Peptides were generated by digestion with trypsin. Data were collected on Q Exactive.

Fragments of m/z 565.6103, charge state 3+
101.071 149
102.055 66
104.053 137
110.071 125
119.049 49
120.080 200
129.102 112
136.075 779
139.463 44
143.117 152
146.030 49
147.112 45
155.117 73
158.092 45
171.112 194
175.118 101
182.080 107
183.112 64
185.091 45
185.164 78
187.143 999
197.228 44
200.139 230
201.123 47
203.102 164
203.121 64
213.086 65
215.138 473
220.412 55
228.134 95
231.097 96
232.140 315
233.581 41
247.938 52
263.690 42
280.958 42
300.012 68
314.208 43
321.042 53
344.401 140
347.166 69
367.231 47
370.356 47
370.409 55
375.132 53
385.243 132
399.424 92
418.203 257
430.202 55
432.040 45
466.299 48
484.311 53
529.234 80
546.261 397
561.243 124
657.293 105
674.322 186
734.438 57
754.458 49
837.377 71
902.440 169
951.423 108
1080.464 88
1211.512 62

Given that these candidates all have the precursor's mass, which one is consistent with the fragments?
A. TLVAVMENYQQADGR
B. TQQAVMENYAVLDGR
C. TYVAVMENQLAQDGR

Option A, TLVAVMENYQQADGR. The counts of b and y ions that match are 14 for A, 3 for B and 4 for C.

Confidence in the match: very high
Ion assignments: 101.071: imm(Q); 102.055: imm(E); 104.053: imm(M); 136.075: imm(Y); 143.117: internal VA-CO; 158.092: y1-NH3; 171.112: internal VA; 175.118: y1; 187.143: a2; 215.138: b2; 232.140: y2; 314.208: b3; 347.166: y3; 367.231: b4-H2O; 375.132: internal MEN; 385.243: b4; 418.203: y4; 466.299: b5-H2O; 484.311: b5; 529.234: y5-NH3; 546.261: y5; 657.293: y6-NH3; 674.322: y6; 837.377: y7; 951.423: y8; 1080.464: y9; 1211.512: y10